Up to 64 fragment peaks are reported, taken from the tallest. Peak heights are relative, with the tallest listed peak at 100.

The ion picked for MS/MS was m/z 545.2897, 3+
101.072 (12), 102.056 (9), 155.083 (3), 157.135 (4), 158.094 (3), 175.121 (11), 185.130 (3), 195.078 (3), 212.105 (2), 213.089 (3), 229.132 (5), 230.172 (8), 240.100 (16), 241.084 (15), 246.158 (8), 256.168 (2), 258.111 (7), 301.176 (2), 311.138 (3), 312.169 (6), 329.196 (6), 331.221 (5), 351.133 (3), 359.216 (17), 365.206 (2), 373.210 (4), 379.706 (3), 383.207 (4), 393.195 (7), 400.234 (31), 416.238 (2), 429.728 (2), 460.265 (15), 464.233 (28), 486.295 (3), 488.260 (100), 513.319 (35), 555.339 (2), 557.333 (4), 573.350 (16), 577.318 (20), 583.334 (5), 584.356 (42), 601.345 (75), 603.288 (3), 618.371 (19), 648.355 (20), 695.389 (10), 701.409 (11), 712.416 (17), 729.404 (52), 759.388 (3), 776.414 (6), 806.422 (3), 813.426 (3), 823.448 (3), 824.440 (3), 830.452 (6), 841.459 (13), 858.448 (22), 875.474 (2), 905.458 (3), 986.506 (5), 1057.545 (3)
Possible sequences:
1. (+229.16)-EELQEQALAM(+15.99)AR [99%]
Mods: a TMT 6/10/11-plex tag on the N-terminus and oxidation on M10
Formula: C65[13C]4H117N18[15N]O24S
Theoretical neutral mass: 1632.8344 Da
Share of listed intensity explained: 86%
Bonds covered: 11 of 11
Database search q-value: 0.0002
From protein: short-chain-enoyl-CoA hydratase (Dhaf_2856, B8FXG0)
Protein's organism: Desulfitobacterium hafniense
Observed mass: 1632.847 Da
Residues the ladder does not order: none
Labelled peaks: 175.121 [y1], 246.158 [y2], 393.195 [y3], 464.233 [y4], 577.318 [y5], 648.355 [y6], 776.414 [y7], 905.458 [y8], 359.216 [b1], 488.260 [b2], 601.345 [b3], 729.404 [b4], 858.448 [b5], 986.506 [b6], 1057.545 [b7], 158.094 [y1-NH3], 229.132 [y2-NH3], 329.196 [y3-CH4SO], 400.234 [y4-CH4SO], 513.319 [y5-CH4SO], 584.356 [y6-CH4SO], 712.416 [y7-CH4SO], 759.388 [y7-NH3], 841.459 [y8-CH4SO], 583.334 [b3-H2O], 331.221 [a1], 460.265 [a2], 573.350 [a3], 701.409 [a4], 830.452 [a5], 157.135 [internal AL-CO], 185.130 [internal AL], 240.100 [internal QE-H2O], 256.168 [internal ALA], 258.111 [internal QE], 101.072 [Imm-Q], 102.056 [Imm-E], 230.172 [intact tag]

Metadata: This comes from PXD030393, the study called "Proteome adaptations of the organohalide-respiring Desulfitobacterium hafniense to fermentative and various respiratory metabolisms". The biological material was derived from Desulfitobacterium hafniense DCB-2. The sample: strain: DCB-2; material: cells; extract: OFF-Gel peptide fraction; fraction: 01. For digestion, trypsin was used. MS instrument: Orbitrap Fusion Lumos | fragmentation: HCD.